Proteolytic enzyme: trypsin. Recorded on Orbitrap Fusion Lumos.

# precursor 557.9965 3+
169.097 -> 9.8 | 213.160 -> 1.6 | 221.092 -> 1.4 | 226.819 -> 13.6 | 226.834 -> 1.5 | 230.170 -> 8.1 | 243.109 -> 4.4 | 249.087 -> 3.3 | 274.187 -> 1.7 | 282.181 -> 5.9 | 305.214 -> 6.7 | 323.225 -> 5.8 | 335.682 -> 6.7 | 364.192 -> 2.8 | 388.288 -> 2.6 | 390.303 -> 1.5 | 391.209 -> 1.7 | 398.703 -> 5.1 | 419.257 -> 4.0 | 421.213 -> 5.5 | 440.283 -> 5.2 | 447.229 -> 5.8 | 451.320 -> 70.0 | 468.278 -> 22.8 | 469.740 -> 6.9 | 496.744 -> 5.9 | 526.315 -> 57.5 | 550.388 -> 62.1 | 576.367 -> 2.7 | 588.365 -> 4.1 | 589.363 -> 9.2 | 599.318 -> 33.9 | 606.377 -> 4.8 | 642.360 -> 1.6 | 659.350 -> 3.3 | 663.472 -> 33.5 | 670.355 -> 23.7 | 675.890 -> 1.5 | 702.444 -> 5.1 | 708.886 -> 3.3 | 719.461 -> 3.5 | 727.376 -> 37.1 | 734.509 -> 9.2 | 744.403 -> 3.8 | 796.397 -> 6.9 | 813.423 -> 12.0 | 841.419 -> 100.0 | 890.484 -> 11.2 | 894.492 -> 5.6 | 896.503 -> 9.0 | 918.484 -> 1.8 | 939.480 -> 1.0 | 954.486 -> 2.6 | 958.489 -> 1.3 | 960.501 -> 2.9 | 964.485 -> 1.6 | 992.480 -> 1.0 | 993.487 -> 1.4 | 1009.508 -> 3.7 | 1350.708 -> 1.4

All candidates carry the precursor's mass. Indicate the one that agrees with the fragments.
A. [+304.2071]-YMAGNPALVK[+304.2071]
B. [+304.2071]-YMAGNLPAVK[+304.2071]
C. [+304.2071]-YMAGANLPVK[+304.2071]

It's A: [+304.2071]-YMAGNPALVK[+304.2071]. Matches (b and y ions) = 10 for A, 8 for B and 6 for C.

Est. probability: 99%
Marked peaks: 451.320 y1, 550.388 y2, 663.472 y3, 734.509 y4, 468.278 b1, 599.318 b2, 670.355 b3, 727.376 b4, 841.419 b5, 1009.508 b7, 992.480 b7-NH3, 440.283 a1, 642.360 a3, 813.423 a5, 169.097 int(PA), 213.160 int(LV), 243.109 int(AGN), 282.181 int(PAL), 305.214 intact tag